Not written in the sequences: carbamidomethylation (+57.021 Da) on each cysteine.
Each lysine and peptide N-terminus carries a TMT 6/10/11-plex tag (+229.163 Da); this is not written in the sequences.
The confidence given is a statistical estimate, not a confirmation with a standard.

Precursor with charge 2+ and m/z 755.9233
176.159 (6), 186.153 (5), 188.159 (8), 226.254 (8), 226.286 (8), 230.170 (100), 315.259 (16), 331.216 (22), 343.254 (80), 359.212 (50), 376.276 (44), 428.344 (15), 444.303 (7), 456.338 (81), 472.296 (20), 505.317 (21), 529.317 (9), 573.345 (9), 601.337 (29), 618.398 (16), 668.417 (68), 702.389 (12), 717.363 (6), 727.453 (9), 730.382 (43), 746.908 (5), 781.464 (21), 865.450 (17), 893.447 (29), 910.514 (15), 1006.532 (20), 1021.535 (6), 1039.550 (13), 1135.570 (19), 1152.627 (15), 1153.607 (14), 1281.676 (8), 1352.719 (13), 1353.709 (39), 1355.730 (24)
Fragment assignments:
- y1, 376.276
- y2, 505.317
- y3, 618.398
- y4, 781.464
- y5, 910.514
- y6, 1039.550
- y7, 1152.627
- b1, 359.212
- b2, 472.296
- b3, 601.337
- b4, 730.382
- b5, 893.447
- b6, 1006.532
- b7, 1135.570
- y6-H2O, 1021.535
- a1, 331.216
- a2, 444.303
- a3, 573.345
- a4, 702.389
- a5, 865.450
- tag ion, 230.170
Peptide call: ELEEYLEK
Estimated probability: 99%
Modifications: only the fixed ones; Molecular formula: C63[13C]8H113N11[15N]2O22; Precursor mass error: -0.8 ppm; Share of listed intensity explained: 56%; Protein match: Cleavage and polyadenylation specificity factor subunit 2 (CPSF2, Q9P2I0); Residues whose order the peaks leave open: none

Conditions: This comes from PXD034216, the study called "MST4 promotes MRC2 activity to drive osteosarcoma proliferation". The sample was sourced from Homo sapiens. Sample conditions: strain: SaOS-2; material: osteosarcoma cells; tmt mix: MST4 overexpression and empty vector control, three replicates each. The proteins underwent trypsin digestion. Fragmentation: HCD; instrument: Orbitrap Fusion.